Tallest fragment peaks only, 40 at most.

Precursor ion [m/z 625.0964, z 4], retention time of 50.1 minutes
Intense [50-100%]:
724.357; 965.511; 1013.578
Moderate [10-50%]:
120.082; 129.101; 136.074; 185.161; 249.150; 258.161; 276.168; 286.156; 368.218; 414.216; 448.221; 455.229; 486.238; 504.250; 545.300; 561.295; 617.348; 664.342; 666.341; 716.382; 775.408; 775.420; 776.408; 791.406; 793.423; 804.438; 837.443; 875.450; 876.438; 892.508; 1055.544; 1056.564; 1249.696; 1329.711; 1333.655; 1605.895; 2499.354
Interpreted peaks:
- 120.082: Imm-F
- 129.101: y1-H2O
- 136.074: Imm-Y
- 414.216: int GMKP
- 504.250: y4
- 545.300: b5
- 617.348: y5
- 775.420: b7-H2O
- 776.408: b7-NH3
- 793.423: b7
- 875.450: b8-NH3
- 892.508: b8
- 1013.578: y9
- 1055.544: b9
- 1329.711: y12
- 1605.895: y14
Peptide: KYGPVFTVYLGMKPTVVLHGYK, probable, 90%
Mods: none
Precursor mass error: -1.5 ppm
Bonds covered: 8 of 21
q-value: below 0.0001
Observed mass: 2496.356 Da
Stretches of unproven order: K1-V5, F6-T7, G11-K13, P14-V17, H19-K22

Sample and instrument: The digest was prepared with trypsin.